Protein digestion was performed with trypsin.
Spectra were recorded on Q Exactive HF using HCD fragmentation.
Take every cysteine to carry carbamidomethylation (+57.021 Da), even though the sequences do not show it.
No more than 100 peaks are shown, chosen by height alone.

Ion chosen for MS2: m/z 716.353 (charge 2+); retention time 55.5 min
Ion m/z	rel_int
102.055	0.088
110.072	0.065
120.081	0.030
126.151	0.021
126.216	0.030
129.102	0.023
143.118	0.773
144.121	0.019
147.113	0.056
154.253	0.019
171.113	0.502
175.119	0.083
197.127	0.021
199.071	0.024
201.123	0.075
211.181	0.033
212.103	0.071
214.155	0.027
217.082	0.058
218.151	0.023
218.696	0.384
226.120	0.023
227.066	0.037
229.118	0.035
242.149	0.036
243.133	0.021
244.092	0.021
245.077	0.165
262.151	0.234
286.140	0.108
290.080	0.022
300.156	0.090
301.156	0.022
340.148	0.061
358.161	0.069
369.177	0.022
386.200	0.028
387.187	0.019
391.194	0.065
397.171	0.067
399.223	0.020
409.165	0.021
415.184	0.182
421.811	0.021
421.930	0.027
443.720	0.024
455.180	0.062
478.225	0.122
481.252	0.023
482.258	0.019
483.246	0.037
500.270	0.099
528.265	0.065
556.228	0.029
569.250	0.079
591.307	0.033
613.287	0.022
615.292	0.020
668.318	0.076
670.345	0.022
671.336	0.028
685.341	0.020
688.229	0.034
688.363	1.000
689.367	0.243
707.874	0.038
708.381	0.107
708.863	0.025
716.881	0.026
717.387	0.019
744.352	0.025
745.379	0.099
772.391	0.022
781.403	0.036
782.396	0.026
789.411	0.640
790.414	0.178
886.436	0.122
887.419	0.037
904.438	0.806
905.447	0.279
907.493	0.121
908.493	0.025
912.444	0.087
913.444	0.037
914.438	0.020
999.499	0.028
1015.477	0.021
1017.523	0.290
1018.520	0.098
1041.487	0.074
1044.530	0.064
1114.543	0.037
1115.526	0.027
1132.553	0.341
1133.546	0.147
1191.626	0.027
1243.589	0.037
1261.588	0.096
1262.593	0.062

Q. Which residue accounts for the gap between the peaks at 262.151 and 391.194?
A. With a residue mass of 129.043, glutamate (E) matches the gap of 129.043.

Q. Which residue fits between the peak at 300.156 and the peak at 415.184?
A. Gap: 115.028 | Match: aspartate (D) | Residue mass: 115.027

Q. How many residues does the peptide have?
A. Residues: 13.

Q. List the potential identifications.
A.
- GLEDLDTPLSESR (prob. 99%)

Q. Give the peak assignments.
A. y1 (175.12), y2 (262.15), y3 (391.19), y4 (478.23), y5 (591.31), y6 (688.36), y7 (789.41), y8 (904.44), y9 (1017.52), y10 (1132.55), y11 (1261.59), b2 (171.11), b3 (300.16), b4 (415.18), b5 (528.27), y6-NH3 (671.34), y7-NH3 (772.39), y7-H2O²⁺ (386.20), y8-H2O (886.44), y8-NH3 (887.42), y8-H2O²⁺ (443.72), y10-H2O (1114.54), y10-NH3 (1115.53), y11-H2O (1243.59), b4-H2O (397.17), a2 (143.12), a4 (387.19), a5 (500.27), DT-H2O internal (199.07), LS internal (201.12), DT internal (217.08), ED-H2O internal (227.07), DL internal (229.12), LE internal (243.13), ED internal (245.08), LED-H2O internal (340.15), LED internal (358.16), TPLS internal (399.22), E immonium (102.06), a2 M+1 (144.12), b3 M+1 (301.16), y6 M+1 (689.37), y7 M+1 (790.41), y8 M+1 (905.45), y9 M+1 (1018.52), y11 M+1 (1262.59)

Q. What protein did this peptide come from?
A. Aspartyl beta-hydroxylase, isoform L (Asph, A0A0B4KFS5), residues 76 to 88.

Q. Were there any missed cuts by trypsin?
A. Missed sites: 0.

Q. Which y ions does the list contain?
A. y1, y2, y3, y4, y5, y6, y7, y8, y9, y10 and y11.

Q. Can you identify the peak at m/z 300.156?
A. The peak at m/z 300.156 is b3: the first 3 residues (GLE), charge 1+.